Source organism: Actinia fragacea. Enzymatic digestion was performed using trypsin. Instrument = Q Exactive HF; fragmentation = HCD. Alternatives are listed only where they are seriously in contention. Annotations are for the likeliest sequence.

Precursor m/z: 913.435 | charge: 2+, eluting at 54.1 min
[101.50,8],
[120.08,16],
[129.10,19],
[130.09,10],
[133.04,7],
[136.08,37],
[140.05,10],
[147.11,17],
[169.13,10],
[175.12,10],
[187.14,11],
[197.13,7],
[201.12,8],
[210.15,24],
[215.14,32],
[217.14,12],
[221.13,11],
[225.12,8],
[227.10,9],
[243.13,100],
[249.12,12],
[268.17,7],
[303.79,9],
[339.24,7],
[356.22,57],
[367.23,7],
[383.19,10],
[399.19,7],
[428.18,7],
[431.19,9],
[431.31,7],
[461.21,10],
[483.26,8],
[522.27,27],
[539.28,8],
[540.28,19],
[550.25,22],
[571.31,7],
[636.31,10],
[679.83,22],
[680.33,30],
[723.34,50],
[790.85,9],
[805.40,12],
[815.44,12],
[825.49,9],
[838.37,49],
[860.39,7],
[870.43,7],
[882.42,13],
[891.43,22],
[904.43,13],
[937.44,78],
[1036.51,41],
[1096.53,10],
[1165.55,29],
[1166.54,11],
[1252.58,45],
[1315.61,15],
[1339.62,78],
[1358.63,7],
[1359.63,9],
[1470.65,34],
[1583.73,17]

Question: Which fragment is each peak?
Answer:
243.13  b2+
937.44  y8+
1339.62  y12+
356.22  b3+
723.34  y6+
838.37  y7+
1252.58  y11+
1036.51  y9+
136.08  imm(Y)
1470.65  y13+
215.14  a2+
1165.55  y10+
522.27  y4+
1583.73  y14+
904.43  precursor-H2O++
175.12  y1+
636.31  y5+
461.21  int. ELMS
225.12  b2-H2O+

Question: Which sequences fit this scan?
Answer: IELMSSEVVDSNPYSR [99%]